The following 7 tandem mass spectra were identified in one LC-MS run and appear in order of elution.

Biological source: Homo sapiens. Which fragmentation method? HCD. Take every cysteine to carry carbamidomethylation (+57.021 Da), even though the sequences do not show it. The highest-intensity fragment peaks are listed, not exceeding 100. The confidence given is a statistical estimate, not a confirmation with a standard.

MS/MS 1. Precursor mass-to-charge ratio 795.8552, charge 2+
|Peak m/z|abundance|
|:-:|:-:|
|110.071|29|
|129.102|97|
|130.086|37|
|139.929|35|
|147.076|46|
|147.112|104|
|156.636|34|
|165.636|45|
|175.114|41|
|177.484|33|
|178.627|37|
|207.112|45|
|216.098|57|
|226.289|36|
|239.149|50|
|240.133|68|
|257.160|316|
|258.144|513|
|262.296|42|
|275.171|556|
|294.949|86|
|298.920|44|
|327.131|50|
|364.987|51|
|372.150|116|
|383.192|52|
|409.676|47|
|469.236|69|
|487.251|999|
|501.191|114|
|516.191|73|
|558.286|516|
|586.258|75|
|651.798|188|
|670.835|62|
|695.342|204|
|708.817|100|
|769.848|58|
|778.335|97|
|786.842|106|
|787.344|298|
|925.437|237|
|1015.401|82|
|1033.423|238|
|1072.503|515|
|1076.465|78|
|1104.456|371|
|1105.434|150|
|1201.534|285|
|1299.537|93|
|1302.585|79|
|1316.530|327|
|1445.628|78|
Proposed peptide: SSNTEFETHAPDQK 99%
Modified residues: none
Mass error: +0.0 ppm
Protein match: Partitioning defective 6 homolog beta (PARD6B, Q9BYG5)
Species: Homo sapiens
Stretches of unproven order: T4-E5, E7-T8, P11-D12
Interpreted peaks:
- 110.071: imm(H)
- 129.102: y1-H2O
- 130.086: y1-NH3
- 147.076: a2
- 147.112: y1
- 216.098: internal NT
- 257.160: y2-H2O
- 258.144: y2-NH3
- 275.171: y2
- 372.150: b4-H2O
- 469.236: y4-H2O
- 487.251: y4
- 501.191: b5-H2O
- 558.286: y5
- 651.798: y11^2+
- 695.342: y6
- 708.817: y12^2+
- 786.842: precursor-H2O^2+
- 787.344: precursor-NH3^2+
- 925.437: y8
- 1015.401: b9-H2O
- 1033.423: b9
- 1072.503: y9
- 1076.465: a10
- 1104.456: b10
- 1302.585: y11
- 1316.530: b12

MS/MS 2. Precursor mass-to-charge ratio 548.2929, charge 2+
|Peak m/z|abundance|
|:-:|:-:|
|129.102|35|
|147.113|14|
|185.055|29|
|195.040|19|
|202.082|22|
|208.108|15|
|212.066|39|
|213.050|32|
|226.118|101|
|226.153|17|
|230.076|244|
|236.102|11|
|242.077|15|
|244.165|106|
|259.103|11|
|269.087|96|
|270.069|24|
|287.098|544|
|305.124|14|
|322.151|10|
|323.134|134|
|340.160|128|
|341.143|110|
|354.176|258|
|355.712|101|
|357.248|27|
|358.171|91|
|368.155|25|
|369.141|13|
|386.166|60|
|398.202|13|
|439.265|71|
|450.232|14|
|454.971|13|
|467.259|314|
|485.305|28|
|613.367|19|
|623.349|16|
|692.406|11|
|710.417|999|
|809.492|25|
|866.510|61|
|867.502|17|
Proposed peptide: DNGVPQQIPK 99%
Modified residues: none
Mass error: -0.7 ppm
Protein match: Partitioning defective 6 homolog beta (PARD6B, Q9BYG5)
Species: Homo sapiens
Stretches of unproven order: D1-N2
Interpreted peaks:
- 129.102: y1-H2O
- 147.113: y1
- 202.082: a2
- 212.066: b2-H2O
- 213.050: b2-NH3
- 226.118: internal PQ
- 226.153: y2-H2O
- 230.076: b2
- 244.165: y2
- 259.103: a3
- 269.087: b3-H2O
- 270.069: b3-NH3
- 287.098: b3
- 354.176: internal PQQ
- 355.712: y6^2+
- 357.248: y3
- 358.171: a4
- 368.155: b4-H2O
- 369.141: b4-NH3
- 386.166: b4
- 467.259: internal PQQI
- 485.305: y4
- 613.367: y5
- 710.417: y6
- 809.492: y7
- 866.510: y8

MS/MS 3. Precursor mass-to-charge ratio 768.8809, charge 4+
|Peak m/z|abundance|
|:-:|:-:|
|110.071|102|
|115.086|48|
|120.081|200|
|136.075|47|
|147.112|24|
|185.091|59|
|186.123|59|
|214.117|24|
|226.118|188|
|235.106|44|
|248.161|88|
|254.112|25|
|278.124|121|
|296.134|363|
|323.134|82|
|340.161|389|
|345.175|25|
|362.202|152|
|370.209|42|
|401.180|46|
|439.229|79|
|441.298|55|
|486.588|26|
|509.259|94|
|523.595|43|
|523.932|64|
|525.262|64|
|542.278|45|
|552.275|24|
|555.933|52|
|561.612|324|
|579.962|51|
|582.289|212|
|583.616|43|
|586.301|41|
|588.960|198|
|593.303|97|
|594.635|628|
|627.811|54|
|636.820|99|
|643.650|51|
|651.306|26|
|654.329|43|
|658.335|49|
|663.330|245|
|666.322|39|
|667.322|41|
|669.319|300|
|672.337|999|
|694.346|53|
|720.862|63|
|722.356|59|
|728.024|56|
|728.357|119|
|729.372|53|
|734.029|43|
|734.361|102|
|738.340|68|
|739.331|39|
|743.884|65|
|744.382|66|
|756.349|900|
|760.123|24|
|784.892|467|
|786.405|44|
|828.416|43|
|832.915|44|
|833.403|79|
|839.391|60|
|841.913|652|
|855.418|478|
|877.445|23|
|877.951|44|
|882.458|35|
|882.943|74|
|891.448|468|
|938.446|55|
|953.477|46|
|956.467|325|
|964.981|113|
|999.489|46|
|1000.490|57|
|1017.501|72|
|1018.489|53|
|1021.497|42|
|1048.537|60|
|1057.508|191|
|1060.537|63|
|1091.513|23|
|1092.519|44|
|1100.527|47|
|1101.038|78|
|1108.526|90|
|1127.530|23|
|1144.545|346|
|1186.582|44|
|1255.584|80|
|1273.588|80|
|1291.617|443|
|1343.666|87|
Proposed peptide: SAHPSGKPPSAPASAPQNVFSTTVSSGYNTK 99%
Modified residues: none
Mass error: -0.1 ppm
Protein match: Partitioning defective 3 homolog (PARD3, Q8TEW0)
Species: Homo sapiens
Stretches of unproven order: S1-H3, P4-A11, P12-A13
Interpreted peaks:
- 110.071: imm(H)
- 120.081: imm(F)
- 136.075: imm(Y)
- 147.112: y1
- 185.091: internal PS
- 186.123: internal GK
- 214.117: internal NV
- 226.118: internal PQ
- 235.106: internal FS
- 248.161: y2
- 278.124: b3-H2O
- 296.134: b3
- 340.161: internal PQN
- 345.175: y3-NH3
- 362.202: y3
- 370.209: internal PSGK
- 439.229: internal PQNV
- 509.259: b11^2+
- 523.595: b17^3+
- 523.932: b17^3+ iso1
- 525.262: y4
- 552.275: internal PASAPQ
- 561.612: b18^3+
- 582.289: y5
- 586.301: internal PQNVF
- 593.303: b13^2+
- 594.635: b19^3+
- 627.811: b14-H2O^2+
- 636.820: b14^2+
- 643.650: b20^3+
- 651.306: y6-H2O
- 663.330: b15-H2O^2+
- 669.319: y6
- 672.337: b15^2+
- 720.862: b16^2+
- 738.340: y7-H2O
- 744.382: b8-H2O
- 756.349: y7
- 784.892: b17^2+
- 832.915: b18-H2O^2+
- 833.403: b18-NH3^2+
- 841.913: b18^2+
- 855.418: y8
- 882.943: b19-NH3^2+
- 891.448: b19^2+
- 938.446: y9-H2O
- 956.467: y9
- 964.981: b20^2+
- 999.489: b11-H2O
- 1000.490: b11-NH3
- 1017.501: b11
- 1057.508: y10
- 1101.038: b23-NH3^2+
- 1144.545: y11
- 1291.617: y12
- 1343.666: b15

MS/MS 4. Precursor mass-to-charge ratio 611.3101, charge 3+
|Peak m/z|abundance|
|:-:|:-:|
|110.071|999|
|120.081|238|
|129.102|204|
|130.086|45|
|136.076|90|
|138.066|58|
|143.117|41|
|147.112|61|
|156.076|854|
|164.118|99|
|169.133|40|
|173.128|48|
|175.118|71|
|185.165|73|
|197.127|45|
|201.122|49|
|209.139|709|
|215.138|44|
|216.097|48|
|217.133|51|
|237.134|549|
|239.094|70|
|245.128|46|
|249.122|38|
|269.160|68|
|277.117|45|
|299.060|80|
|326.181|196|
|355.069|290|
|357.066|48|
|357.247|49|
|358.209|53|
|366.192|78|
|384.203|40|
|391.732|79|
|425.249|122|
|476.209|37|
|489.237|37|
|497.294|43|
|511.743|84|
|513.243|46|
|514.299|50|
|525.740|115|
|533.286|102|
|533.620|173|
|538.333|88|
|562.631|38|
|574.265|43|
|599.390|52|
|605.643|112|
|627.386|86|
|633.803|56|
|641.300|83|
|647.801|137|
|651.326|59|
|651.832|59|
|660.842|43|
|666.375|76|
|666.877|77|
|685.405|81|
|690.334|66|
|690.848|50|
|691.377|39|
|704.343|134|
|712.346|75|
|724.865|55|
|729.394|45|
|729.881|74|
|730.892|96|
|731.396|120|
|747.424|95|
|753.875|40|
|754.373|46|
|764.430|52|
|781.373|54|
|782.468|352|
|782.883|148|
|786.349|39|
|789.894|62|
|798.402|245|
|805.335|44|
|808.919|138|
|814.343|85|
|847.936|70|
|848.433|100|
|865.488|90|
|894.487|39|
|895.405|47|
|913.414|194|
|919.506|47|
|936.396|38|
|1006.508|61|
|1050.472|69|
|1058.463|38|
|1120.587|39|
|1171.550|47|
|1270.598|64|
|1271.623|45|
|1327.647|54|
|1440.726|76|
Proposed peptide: HVFEQASNHPFLVGLH 99%
Modified residues: none
Mass error: -4.4 ppm
Protein match: Protein kinase C iota type (PRKCI, P41743)
Species: Homo sapiens
Stretches of unproven order: S7-N8
Interpreted peaks:
- 110.071: imm(H)
- 120.081: imm(F)
- 138.066: y1-H2O
- 156.076: y1
- 209.139: a2
- 217.133: internal PF-CO
- 237.134: b2
- 245.128: internal PF
- 249.122: internal FE-CO
- 269.160: y2
- 277.117: internal FE
- 326.181: y3
- 358.209: internal PFL
- 366.192: b3-H2O
- 384.203: b3
- 391.732: y7^2+
- 425.249: y4
- 513.243: b4
- 514.299: internal PFLVG
- 525.740: b9^2+
- 538.333: y5
- 574.265: b10^2+
- 605.643: precursor-NH3^3+
- 627.386: internal PFLVGL
- 641.300: b5
- 647.801: b11^2+
- 651.832: y12-NH3^2+
- 685.405: y6
- 704.343: b12^2+
- 712.346: b6
- 724.865: y13^2+
- 753.875: b13^2+
- 754.373: b13^2+ iso1
- 789.894: y14-NH3^2+
- 798.402: y14^2+
- 847.936: y15^2+
- 848.433: y15^2+ iso1
- 895.405: b8-H2O
- 913.414: b8
- 919.506: y8
- 1050.472: b9
- 1120.587: y10

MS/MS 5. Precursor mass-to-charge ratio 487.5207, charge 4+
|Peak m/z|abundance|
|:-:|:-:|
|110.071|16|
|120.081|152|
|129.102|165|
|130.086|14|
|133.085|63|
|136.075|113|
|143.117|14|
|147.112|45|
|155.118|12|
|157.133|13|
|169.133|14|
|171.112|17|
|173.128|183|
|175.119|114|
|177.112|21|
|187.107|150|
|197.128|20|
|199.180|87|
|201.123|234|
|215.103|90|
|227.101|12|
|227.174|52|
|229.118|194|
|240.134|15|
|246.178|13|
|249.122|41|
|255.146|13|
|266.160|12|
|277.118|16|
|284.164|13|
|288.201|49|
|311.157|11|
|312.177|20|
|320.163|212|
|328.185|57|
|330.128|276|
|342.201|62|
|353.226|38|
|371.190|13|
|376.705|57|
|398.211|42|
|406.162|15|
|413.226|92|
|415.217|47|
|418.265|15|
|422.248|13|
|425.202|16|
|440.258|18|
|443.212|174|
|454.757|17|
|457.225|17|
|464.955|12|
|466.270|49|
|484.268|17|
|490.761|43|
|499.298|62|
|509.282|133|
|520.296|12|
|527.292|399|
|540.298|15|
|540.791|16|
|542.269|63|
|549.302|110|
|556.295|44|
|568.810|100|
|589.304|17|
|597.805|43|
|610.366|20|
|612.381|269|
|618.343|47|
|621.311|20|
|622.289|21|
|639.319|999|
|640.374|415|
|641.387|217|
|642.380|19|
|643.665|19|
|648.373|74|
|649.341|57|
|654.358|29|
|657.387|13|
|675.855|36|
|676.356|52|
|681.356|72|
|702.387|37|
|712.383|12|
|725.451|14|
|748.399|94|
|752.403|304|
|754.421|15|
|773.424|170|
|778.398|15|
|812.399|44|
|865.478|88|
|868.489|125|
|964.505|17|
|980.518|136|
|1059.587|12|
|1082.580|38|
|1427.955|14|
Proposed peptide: RPVSSIIDVDILPETHR 99%
Modified residues: none
Mass error: -2.5 ppm
Protein match: Partitioning defective 6 homolog beta (PARD6B, Q9BYG5)
Species: Homo sapiens
Stretches of unproven order: R1-V3
Interpreted peaks:
- 110.071: imm(H)
- 169.133: internal PV-CO
- 173.128: internal SI-CO
- 175.119: y1
- 187.107: internal VS
- 197.128: internal PV
- 199.180: internal II-CO
- 201.123: internal SI
- 215.103: internal DV
- 227.101: internal PE
- 227.174: internal II
- 229.118: internal ID
- 255.146: b5-H2O^2+
- 311.157: y5-H2O^2+
- 312.177: y2
- 320.163: y5^2+
- 328.185: internal IDV
- 330.128: internal DVD
- 342.201: internal IID
- 353.226: b3
- 371.190: internal PVSS
- 376.705: y6^2+
- 413.226: y3
- 422.248: b4-H2O
- 440.258: b4
- 443.212: internal IDVD
- 490.761: y8^2+
- 499.298: a5
- 509.282: b5-H2O
- 527.292: b5
- 540.298: y9^2+
- 542.269: y4
- 589.304: y10-NH3^2+
- 597.805: y10^2+
- 612.381: a6
- 621.311: y5-H2O
- 622.289: y5-NH3
- 639.319: y5
- 640.374: b6
- 654.358: y11^2+
- 702.387: y12-NH3^2+
- 752.403: y6
- 754.421: y13^2+
- 865.478: y7
- 868.489: b8
- 980.518: y8
- 1082.580: b10

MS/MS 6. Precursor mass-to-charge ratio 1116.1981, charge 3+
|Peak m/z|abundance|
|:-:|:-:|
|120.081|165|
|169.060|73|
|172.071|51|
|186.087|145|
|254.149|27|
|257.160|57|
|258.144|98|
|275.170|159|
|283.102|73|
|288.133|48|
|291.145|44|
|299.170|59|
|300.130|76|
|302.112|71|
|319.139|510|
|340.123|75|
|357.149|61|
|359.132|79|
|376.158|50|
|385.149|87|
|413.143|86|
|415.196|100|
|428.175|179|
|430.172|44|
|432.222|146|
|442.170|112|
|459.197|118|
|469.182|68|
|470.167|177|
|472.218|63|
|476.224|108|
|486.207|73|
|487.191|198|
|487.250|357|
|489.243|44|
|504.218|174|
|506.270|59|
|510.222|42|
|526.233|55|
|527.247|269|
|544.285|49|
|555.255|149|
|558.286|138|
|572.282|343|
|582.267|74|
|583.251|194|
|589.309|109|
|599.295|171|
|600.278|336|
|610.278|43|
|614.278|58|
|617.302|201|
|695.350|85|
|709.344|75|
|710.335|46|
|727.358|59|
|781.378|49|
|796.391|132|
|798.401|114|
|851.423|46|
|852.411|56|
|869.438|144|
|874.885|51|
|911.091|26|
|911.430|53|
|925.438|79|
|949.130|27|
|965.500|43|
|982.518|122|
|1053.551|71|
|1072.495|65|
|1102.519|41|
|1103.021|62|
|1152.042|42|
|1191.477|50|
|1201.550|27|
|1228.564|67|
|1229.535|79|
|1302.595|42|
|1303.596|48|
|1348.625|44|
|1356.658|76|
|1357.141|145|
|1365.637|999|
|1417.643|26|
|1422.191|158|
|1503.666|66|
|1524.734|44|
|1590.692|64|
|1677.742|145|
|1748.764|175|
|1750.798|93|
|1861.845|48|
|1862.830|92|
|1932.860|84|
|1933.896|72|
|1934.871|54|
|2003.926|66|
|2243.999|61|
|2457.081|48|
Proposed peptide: GQNGFIPSNEVSLAAIASSSNTEFETHAPDQK 99%
Modified residues: none
Mass error: -0.7 ppm
Protein match: Partitioning defective 6 homolog beta (PARD6B, Q9BYG5)
Species: Homo sapiens
Stretches of unproven order: G1-Q2, P7-E10, S12-L13, S20-N21, P29-D30, Q31-K32
Interpreted peaks:
- 120.081: imm(F)
- 169.060: b2-NH3
- 172.071: internal NG
- 186.087: b2
- 257.160: y2-H2O
- 258.144: y2-NH3
- 275.170: y2
- 283.102: b3-NH3
- 300.130: b3
- 319.139: internal NGF
- 340.123: b4-NH3
- 357.149: b4
- 428.175: internal PSNE
- 432.222: internal NGFI
- 476.224: a5
- 486.207: b5-H2O
- 487.191: b5-NH3
- 487.250: y4
- 504.218: b5
- 527.247: internal PSNEV
- 558.286: y5
- 589.309: a6
- 599.295: b6-H2O
- 600.278: b6-NH3
- 614.278: internal PSNEVS
- 617.302: b6
- 695.350: y6
- 796.391: y7
- 874.885: y16^2+
- 925.438: y8
- 1072.495: y9
- 1102.519: y21^2+
- 1103.021: y21^2+ iso1
- 1152.042: y22^2+
- 1201.550: y10
- 1302.595: y11
- 1303.596: y11 iso1
- 1356.658: y26-H2O^2+
- 1357.141: y26-NH3^2+
- 1365.637: y26^2+
- 1422.191: y27^2+
- 1503.666: y13
- 1590.692: y14
- 1677.742: y15
- 1748.764: y16
- 1861.845: y17
- 1932.860: y18
- 2003.926: y19

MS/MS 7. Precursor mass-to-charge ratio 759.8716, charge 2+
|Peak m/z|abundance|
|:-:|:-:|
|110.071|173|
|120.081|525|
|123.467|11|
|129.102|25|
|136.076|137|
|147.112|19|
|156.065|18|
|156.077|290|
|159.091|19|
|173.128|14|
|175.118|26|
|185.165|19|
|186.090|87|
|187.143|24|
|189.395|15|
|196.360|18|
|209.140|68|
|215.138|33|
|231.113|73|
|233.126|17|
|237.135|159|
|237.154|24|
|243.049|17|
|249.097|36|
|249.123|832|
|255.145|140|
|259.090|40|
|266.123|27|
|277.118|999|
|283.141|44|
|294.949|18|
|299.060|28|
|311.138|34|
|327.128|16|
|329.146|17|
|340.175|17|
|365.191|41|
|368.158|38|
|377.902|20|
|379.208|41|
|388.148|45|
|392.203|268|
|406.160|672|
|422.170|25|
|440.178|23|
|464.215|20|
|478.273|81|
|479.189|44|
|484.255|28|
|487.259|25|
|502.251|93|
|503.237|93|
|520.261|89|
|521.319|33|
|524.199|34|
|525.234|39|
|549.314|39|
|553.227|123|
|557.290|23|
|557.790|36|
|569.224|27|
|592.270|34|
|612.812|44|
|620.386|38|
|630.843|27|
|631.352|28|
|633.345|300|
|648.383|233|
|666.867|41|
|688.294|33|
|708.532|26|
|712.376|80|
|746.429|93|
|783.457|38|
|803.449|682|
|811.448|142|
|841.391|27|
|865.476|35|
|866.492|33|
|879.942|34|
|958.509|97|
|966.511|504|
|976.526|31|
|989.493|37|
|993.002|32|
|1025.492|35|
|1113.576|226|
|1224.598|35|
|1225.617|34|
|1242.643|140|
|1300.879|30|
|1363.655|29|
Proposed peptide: FEEFYGLLQHVH 99%
Modified residues: none
Mass error: -1.1 ppm
Protein match: Partitioning defective 6 homolog beta (PARD6B, Q9BYG5)
Species: Homo sapiens
Stretches of unproven order: F1-E2
Interpreted peaks:
- 110.071: imm(H)
- 120.081: imm(F)
- 136.076: imm(Y)
- 156.077: y1
- 237.135: y2-H2O
- 249.123: a2
- 255.145: y2
- 259.090: internal EE
- 266.123: internal QH
- 277.118: b2
- 283.141: internal FY-CO
- 311.138: internal FY
- 365.191: internal QHV
- 368.158: internal FYG
- 379.208: internal LQH
- 388.148: b3-H2O
- 392.203: y3
- 406.160: b3
- 422.170: internal EFY-H2O
- 440.178: internal EFY
- 478.273: internal LQHV
- 502.251: y4-H2O
- 503.237: y4-NH3
- 520.261: y4
- 525.234: a4
- 553.227: b4
- 557.290: y9^2+
- 569.224: internal EEFY
- 612.812: y10-H2O^2+
- 633.345: y5
- 746.429: y6
- 803.449: y7
- 966.511: y8
- 1113.576: y9
- 1363.655: b11